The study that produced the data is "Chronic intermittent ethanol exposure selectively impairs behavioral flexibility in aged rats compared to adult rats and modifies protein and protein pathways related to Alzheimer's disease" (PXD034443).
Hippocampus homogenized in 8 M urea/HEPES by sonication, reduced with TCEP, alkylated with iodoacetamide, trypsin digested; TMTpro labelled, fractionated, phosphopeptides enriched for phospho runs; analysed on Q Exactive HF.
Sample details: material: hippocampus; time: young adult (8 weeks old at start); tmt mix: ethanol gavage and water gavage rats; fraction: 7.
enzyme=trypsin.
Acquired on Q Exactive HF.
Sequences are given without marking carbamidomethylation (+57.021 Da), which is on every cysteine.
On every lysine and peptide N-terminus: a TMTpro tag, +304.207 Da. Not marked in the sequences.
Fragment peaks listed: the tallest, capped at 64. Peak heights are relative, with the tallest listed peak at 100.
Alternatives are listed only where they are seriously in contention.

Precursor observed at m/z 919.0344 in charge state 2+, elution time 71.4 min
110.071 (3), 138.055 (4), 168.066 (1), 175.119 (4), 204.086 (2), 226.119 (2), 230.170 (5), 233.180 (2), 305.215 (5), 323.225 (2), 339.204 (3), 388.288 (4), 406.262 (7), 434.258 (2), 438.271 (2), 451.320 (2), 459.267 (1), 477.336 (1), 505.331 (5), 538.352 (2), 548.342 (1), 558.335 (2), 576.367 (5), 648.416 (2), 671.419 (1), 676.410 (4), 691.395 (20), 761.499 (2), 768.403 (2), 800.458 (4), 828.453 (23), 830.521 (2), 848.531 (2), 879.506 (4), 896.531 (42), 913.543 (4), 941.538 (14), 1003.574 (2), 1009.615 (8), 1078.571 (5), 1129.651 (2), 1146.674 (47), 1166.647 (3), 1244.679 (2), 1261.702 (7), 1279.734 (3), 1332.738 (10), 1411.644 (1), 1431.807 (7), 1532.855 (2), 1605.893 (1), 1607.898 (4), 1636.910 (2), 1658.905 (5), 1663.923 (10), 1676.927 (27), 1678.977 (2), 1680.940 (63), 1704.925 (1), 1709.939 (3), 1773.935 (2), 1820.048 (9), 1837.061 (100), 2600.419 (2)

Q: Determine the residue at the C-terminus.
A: R (arginine).

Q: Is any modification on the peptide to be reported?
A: No.

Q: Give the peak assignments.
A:
mz,ion
175.119,y1 +R
459.267,y4 +QGV
558.335,y5 +V
671.419,y6 +L
896.531,y8 +PQ
1009.615,y9 +I
1146.674,y10 +H
1261.702,y11 +D
1332.738,y12 +A
1431.807,y13 +V
406.262,b1 +T
505.331,b2 +V
576.367,b3 +A
691.395,b4 +D
828.453,b5 +H
941.538,b6 +I
1166.647,b8 +PQ
1279.734,b9 +L
879.506,y8-NH3
1129.651,y10-NH3
1244.679,y11-NH3
477.336,a2
800.458,a5
913.543,a6
1837.061,precursor
226.119,int(PQ)
339.204,int(IPQ)
438.271,int(PQLV)
110.071,H immonium
305.215,cleaved tag

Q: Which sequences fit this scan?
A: TVADHIPQLVQGVR 0.99

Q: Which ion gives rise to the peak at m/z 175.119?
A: The ion y1 accounts for m/z 175.119: the last residue (R), charge 1+.

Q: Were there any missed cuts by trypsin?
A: Missed cleavages: none.

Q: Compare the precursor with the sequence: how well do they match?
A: theoretical_mz=919.0344; error=0.0 ppm.